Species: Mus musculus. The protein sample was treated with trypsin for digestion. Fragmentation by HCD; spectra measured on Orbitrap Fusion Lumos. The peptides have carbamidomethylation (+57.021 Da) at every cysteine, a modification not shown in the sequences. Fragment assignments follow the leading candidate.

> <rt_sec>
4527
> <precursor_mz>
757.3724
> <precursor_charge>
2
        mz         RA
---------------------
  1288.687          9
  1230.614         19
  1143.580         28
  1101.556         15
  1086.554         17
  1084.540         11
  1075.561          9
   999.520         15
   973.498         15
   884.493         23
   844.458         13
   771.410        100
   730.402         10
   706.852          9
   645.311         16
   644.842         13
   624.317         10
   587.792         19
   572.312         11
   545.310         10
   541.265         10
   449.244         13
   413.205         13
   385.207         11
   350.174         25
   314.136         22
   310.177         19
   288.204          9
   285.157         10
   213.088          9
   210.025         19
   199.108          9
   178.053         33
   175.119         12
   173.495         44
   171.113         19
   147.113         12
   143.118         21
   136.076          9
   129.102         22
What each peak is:
  147.11 y1
  844.46 y8
  973.50 y9
  1101.56 y10
  706.85 y13²⁺
  199.11 b2
  314.14 b3
  413.21 b4
  541.27 b5
  129.10 y1-H2O
  1084.54 y10-NH3
  171.11 a2
  385.21 a4
Candidate: TPDVQESPEDLGVK
How sure: 0.99
Modified residues: none
Mass error: -0.3 ppm
Precursor neutral mass: 1512.730 Da
Order taken from the database: S7-V13
Looks chimeric with: GINSGSDLPEEQLR (2+, m/z 757.88): y1 175.12, b3 285.16, y2 288.20, y4 545.31, y7 884.49, y8 999.52, y9 1086.55